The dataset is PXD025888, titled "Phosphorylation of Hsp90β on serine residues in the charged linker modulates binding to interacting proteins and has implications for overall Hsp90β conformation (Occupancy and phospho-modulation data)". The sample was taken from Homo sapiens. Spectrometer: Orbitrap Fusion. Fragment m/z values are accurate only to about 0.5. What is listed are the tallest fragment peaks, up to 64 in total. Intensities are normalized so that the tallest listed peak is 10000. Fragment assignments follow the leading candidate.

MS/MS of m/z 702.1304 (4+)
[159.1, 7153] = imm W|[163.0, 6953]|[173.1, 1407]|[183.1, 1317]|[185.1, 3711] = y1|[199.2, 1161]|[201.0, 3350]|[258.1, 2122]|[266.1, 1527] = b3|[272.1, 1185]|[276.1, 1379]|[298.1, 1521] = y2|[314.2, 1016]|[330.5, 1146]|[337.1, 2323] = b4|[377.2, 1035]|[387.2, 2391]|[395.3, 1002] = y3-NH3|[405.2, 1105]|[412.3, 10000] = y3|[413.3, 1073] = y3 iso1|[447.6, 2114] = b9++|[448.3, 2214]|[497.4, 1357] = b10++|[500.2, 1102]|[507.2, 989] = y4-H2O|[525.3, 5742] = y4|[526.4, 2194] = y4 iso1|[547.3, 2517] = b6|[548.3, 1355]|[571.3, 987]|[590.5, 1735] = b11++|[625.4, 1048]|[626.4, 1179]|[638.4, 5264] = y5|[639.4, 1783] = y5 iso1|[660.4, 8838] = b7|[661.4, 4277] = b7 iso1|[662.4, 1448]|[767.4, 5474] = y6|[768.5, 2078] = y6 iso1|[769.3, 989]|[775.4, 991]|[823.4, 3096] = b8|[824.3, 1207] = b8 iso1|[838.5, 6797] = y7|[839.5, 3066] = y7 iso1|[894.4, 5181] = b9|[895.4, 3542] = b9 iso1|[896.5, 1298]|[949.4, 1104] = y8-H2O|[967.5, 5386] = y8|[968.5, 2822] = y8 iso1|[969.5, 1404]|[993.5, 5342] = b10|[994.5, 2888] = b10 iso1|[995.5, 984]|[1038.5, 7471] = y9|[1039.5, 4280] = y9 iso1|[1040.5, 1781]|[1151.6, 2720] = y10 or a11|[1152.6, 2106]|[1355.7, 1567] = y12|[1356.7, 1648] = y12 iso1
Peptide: GHAAPILYAVWAEAGFLAEAELLNLR(+10)
Probability correct: 0.99
Mods: a heavy SILAC label on R26
Error: +1.3 ppm
Protein: Transketolase (TKT, P29401)
Location: 76-101
Neutral mass: 2804.492 Da